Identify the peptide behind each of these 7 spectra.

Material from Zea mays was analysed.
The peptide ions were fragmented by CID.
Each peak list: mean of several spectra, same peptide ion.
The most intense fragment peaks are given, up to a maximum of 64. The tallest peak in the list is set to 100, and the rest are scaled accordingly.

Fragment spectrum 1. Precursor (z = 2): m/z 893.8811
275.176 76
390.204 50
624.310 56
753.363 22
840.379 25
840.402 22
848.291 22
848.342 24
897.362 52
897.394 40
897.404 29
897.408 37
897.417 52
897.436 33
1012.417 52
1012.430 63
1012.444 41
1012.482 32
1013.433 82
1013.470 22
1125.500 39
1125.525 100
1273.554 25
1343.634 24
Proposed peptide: GQNGSAM[+15.9949]IDGSESFDGAK [probable]
PTMs: oxidation on M7
Ion assignments:
275.176 76 y3
390.204 50 y4
624.310 56 y6
753.363 22 y7
840.379 25 y8
840.402 22 n/a
848.291 22 n/a
848.342 24 n/a
897.362 52 n/a
897.394 40 y9
897.404 29 n/a
897.408 37 n/a
897.417 52 n/a
897.436 33 n/a
1012.417 52 y10
1012.430 63 n/a
1012.444 41 n/a
1012.482 32 n/a
1013.433 82 n/a
1013.470 22 n/a
1125.500 39 y11
1125.525 100 n/a
1273.554 25 n/a
1343.634 24 y13

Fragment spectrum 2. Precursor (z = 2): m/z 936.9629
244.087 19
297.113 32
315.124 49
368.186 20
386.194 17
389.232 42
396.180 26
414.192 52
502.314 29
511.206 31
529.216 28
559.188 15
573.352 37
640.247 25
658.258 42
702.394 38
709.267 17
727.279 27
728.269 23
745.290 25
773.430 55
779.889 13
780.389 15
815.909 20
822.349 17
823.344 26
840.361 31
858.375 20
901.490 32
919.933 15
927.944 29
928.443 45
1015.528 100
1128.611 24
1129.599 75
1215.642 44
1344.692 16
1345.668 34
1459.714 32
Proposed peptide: ENAVDESINQAEALLEK [confident]
PTMs: none
Ion assignments:
244.087 19 b2
297.113 32 b3-H2O
315.124 49 b3
368.186 20 n/a
386.194 17 a4
389.232 42 y3
396.180 26 b4-H2O
414.192 52 b4
502.314 29 y4
511.206 31 b5-H2O
529.216 28 b5
559.188 15 n/a
573.352 37 y5
640.247 25 b6-H2O
658.258 42 b6
702.394 38 y6
709.267 17 n/a
727.279 27 b7-H2O
728.269 23 b7-NH3
745.290 25 b7
773.430 55 y7
779.889 13 y14^2
780.389 15 y14^2 isotope
815.909 20 n/a
822.349 17 n/a
823.344 26 n/a
840.361 31 b8-H2O
858.375 20 b8
901.490 32 y8
919.933 15 n/a
927.944 29 parent-H2O^2
928.443 45 parent-NH3^2
1015.528 100 y9
1128.611 24 y10
1129.599 75 n/a
1215.642 44 y11
1344.692 16 y12
1345.668 34 n/a
1459.714 32 y13

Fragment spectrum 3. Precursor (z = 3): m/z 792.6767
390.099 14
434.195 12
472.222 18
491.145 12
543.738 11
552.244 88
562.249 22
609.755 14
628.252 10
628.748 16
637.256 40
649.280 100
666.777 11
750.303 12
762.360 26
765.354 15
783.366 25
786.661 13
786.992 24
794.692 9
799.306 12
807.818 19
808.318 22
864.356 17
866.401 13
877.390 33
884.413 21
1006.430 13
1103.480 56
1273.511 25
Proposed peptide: EWRPDVTC[+57.0215]NDPEDISQDGSR [confident]
PTMs: carbamidomethylation on C8
Ion assignments:
390.099 14 internal C[+57.0215]ND
434.195 12 y4
472.222 18 b3
491.145 12 internal TC[+57.0215]ND
543.738 11 n/a
552.244 88 y10^2
562.249 22 y5
609.755 14 y11^2
628.252 10 b10-H2O^2
628.748 16 b10-NH3^2
637.256 40 b10^2
649.280 100 y6
666.777 11 y12^2
750.303 12 b12^2
762.360 26 y7
765.354 15 b6-H2O
783.366 25 b6
786.661 13 parent-H2O^3
786.992 24 parent-NH3^3
794.692 9 n/a
799.306 12 b13-NH3^2
807.818 19 b13^2
808.318 22 b13^2 isotope
864.356 17 b14^2
866.401 13 b7-H2O
877.390 33 y8
884.413 21 b7
1006.430 13 y9
1103.480 56 y10
1273.511 25 b10

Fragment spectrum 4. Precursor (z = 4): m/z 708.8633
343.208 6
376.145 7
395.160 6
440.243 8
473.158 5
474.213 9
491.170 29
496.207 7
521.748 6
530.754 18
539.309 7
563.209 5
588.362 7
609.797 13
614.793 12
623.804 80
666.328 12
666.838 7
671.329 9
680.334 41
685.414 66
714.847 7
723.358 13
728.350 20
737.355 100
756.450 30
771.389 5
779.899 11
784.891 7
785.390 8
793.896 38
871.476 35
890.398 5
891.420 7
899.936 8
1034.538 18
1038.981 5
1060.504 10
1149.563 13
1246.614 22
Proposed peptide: EGAHTAVSHGLWLNIPDYDAPTQLVK [confident]
PTMs: none
Taxon: Zea mays
Ion assignments:
343.208 6 y6^2
376.145 7 internal PDY
395.160 6 b4
440.243 8 internal PTQL
473.158 5 n/a
474.213 9 b10^2
491.170 29 internal PDYD
496.207 7 b5
521.748 6 b11-H2O^2
530.754 18 b11^2
539.309 7 internal PTQLV
563.209 5 n/a
588.362 7 y5
609.797 13 n/a
614.793 12 b12-H2O^2
623.804 80 n/a
666.328 12 n/a
666.838 7 n/a
671.329 9 b13-H2O^2
680.334 41 b13^2
685.414 66 y6
714.847 7 n/a
723.358 13 n/a
728.350 20 b14-H2O^2
737.355 100 b14^2
756.450 30 y7
771.389 5 n/a
779.899 11 n/a
784.891 7 b15-H2O^2
785.390 8 b15-NH3^2
793.896 38 b15^2
871.476 35 y8
890.398 5 b9
891.420 7 b17-NH3^2
899.936 8 b17^2
1034.538 18 y9
1038.981 5 b19^2
1060.504 10 b11
1149.563 13 y10
1246.614 22 n/a

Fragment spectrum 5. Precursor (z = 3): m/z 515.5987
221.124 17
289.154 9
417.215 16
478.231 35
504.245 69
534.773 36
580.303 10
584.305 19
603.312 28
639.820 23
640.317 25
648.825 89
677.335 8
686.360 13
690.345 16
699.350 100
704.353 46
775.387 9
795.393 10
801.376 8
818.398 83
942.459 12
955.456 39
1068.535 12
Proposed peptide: FTEVIHNTVSQGGR [confident]
PTMs: none
Ion assignments:
221.124 17 a2
289.154 9 y3
417.215 16 y4
478.231 35 y9^2
504.245 69 y5
534.773 36 y10^2
580.303 10 n/a
584.305 19 y11^2
603.312 28 y6
639.820 23 y12-H2O^2
640.317 25 y12-NH3^2
648.825 89 y12^2
677.335 8 n/a
686.360 13 n/a
690.345 16 y13-H2O^2
699.350 100 y13^2
704.353 46 y7
775.387 9 n/a
795.393 10 n/a
801.376 8 y8-NH3
818.398 83 y8
942.459 12 b8
955.456 39 y9
1068.535 12 y10

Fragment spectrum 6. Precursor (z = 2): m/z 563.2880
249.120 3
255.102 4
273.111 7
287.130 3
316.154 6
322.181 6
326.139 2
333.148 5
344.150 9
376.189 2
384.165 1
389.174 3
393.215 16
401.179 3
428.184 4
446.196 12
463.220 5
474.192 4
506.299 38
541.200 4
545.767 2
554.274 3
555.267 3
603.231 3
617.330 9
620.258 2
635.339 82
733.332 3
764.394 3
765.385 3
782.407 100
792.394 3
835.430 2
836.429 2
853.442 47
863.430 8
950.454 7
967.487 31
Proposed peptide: GTNAFELAFR [confident]
PTMs: none
Ion assignments:
249.120 3 n/a
255.102 4 b3-H2O
273.111 7 b3
287.130 3 internal TNA
316.154 6 a4
322.181 6 y2
326.139 2 b4-H2O
333.148 5 internal NAF
344.150 9 b4
376.189 2 y3-NH3
384.165 1 n/a
389.174 3 n/a
393.215 16 y3
401.179 3 n/a
428.184 4 n/a
446.196 12 n/a
463.220 5 n/a
474.192 4 b5-NH3
506.299 38 y4
541.200 4 n/a
545.767 2 n/a
554.274 3 parent-H2O^2
555.267 3 n/a
603.231 3 b6-NH3
617.330 9 y5-H2O
620.258 2 b6
635.339 82 y5
733.332 3 b7
764.394 3 y6-H2O
765.385 3 y6-NH3
782.407 100 y6
792.394 3 n/a
835.430 2 y7-H2O
836.429 2 y7-NH3
853.442 47 y7
863.430 8 n/a
950.454 7 y8-NH3
967.487 31 y8

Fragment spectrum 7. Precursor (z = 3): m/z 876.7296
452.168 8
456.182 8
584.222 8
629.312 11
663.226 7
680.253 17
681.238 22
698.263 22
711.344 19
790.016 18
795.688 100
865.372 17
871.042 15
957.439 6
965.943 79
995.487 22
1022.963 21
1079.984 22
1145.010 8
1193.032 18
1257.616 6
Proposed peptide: ENPENNPDC[+57.0215]TTVYVGNLGHEVNR [probable]
PTMs: carbamidomethylation on C9
Ion assignments:
452.168 8 b4-H2O
456.182 8 n/a
584.222 8 b5
629.312 11 y11^2
663.226 7 n/a
680.253 17 b6-H2O
681.238 22 b6-NH3
698.263 22 b6
711.344 19 y6
790.016 18 n/a
795.688 100 y21^3
865.372 17 n/a
871.042 15 parent-NH3^3
957.439 6 y17-NH3^2
965.943 79 y17^2
995.487 22 y9
1022.963 21 y18^2
1079.984 22 y19^2
1145.010 8 n/a
1193.032 18 y21^2
1257.616 6 y11